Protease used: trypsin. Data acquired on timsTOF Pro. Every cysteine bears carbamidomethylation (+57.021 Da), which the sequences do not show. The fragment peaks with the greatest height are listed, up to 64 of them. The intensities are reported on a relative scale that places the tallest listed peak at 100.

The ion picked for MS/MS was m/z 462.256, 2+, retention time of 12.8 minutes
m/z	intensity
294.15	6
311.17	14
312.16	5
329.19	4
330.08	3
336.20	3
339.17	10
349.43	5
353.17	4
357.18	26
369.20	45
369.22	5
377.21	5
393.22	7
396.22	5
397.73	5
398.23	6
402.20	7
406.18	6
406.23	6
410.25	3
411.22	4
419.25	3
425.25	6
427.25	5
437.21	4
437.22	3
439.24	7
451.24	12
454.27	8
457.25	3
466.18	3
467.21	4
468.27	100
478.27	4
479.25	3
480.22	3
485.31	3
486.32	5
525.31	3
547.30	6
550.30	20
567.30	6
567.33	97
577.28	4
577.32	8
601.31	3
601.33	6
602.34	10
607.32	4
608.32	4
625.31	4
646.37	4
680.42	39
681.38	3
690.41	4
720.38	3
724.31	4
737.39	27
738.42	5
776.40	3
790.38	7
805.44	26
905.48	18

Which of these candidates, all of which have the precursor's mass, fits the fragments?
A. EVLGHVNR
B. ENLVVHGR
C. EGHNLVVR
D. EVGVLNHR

The peptide is ENLVVHGR (B).

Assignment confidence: 99%
Ions assigned:
mz,ion
369.20,y3
468.27,y4
567.33,y5
680.42,y6
397.73,y7 2+
357.18,b3
451.24,y4-NH3
550.30,y5-NH3
339.17,b3-H2O
336.20,int VVH
Looks chimeric with: LAHDLGPAK, 2+, precursor 461.26. Ions: b4 437.21, y5 485.31, b6 607.32, y7 737.39